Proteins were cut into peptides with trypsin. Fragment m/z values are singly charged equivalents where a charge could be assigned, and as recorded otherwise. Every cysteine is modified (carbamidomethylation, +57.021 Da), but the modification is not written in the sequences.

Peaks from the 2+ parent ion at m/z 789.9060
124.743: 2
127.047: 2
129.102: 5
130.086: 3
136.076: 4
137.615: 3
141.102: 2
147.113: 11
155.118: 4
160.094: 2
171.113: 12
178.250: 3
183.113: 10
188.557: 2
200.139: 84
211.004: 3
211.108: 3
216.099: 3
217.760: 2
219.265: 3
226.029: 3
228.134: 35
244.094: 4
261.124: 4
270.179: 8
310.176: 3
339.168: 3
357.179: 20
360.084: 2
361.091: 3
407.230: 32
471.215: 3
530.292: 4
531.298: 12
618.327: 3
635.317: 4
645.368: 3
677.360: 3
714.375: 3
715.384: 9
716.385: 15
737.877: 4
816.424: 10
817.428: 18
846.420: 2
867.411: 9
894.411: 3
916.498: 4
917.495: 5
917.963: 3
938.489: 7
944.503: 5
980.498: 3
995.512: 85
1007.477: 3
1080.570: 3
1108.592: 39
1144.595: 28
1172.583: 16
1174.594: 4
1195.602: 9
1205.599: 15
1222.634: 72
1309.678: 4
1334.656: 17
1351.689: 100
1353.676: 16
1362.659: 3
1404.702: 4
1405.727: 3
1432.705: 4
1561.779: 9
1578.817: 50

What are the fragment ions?
129.102 [y1-H2O], 130.086 [y1-NH3], 136.076 [Y immonium], 147.113 [y1], 171.113 [internal-LG], 200.139 [a2], 211.108 [b2-NH3], 216.099 [internal-EN-CO], 228.134 [b2], 244.094 [internal-EN], 261.124 [internal-PY], 310.176 [y2], 339.168 [b3-H2O], 357.179 [b3], 407.230 [y3], 471.215 [b4], 635.317 [y5], 916.498 [a8], 938.489 [y7], 944.503 [b8], 995.512 [y8], 1108.592 [y9], 1144.595 [a10], 1172.583 [b10], 1205.599 [y10-NH3], 1222.634 [y10], 1334.656 [y11-NH3], 1351.689 [y11], 1404.702 [a12], 1432.705 [b12], 1578.817 [parent]

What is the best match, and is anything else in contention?
NIENLGFRPMPYK
Probability correct: 99%

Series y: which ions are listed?
y1, y2, y3, y5, y7, y8, y9, y10 and y11.